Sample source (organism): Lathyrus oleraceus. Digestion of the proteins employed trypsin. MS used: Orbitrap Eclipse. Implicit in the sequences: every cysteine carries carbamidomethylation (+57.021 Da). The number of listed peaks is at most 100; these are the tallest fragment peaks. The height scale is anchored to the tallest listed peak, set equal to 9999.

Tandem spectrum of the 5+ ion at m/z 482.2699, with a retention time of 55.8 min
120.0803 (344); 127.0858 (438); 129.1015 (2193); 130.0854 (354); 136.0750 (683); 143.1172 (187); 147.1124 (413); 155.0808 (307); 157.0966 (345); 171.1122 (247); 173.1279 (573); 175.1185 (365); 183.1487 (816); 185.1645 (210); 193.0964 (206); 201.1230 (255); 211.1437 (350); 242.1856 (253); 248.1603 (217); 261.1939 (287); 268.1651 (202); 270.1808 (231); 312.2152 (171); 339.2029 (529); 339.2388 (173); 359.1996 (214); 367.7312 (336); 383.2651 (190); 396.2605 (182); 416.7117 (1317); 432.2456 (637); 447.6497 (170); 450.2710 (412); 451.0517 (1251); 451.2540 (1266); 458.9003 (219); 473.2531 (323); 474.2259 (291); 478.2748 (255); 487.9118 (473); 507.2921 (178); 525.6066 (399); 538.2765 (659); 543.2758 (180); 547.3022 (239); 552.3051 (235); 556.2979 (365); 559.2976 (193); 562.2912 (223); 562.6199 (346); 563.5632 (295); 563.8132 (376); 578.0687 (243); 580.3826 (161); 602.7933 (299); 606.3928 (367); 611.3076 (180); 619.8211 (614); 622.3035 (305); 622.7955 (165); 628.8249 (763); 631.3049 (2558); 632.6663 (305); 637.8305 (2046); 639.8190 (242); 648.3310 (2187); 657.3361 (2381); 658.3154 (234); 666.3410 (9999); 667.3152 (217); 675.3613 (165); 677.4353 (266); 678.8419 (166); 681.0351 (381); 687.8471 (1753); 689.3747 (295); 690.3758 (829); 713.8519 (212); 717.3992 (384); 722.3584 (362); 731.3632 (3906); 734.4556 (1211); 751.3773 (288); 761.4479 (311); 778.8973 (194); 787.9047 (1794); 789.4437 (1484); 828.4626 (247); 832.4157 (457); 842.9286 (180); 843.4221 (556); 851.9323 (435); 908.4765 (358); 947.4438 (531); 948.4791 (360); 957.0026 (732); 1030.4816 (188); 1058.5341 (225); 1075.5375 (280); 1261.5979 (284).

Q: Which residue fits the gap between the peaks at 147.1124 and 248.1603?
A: The distance between the peaks is 101.0479, which fits the residue mass of threonine (T), 101.0477.

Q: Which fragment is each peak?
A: 147.1124: y1+, 248.1603: y2+, 432.2456: y4+, 359.1996: y6++, 832.4157: y7+, 416.7117: y7++, 947.4438: y8+, 474.2259: y8++, 1075.5375: y9+, 538.2765: y9++, 602.7933: y10++, 1261.5979: y11+, 631.3049: y11++, 687.8471: y12++, 458.9003: y12+++, 731.3632: y13++, 487.9118: y13+++, 787.9047: y14++, 525.6066: y14+++, 851.9323: y15++, 908.4765: y16++, 957.0026: y17++, 681.0351: y18+++, 451.0517: y20^5, 157.0966: b2+, 130.0854: y1-NH3+, 543.2758: y5-H2O+, 622.3035: y11-H2O++, 622.7955: y11-NH3++, 678.8419: y12-H2O++, 722.3584: y13-H2O++, 778.8973: y14-H2O++, 842.9286: y15-H2O++, 843.4221: y15-NH3++, 129.1015: a2+, 268.1651: int. GPL, 339.2029: int. PLQ, 339.2388: int. PLK, 396.2605: int. GPLK, 677.4353: int. PLKPLQ, 451.2540: y20^5 isotope

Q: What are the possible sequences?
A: VGPLKPLQISLGEKDDREPSTK
Confidence: firm, 99%
Competing matches: nothing close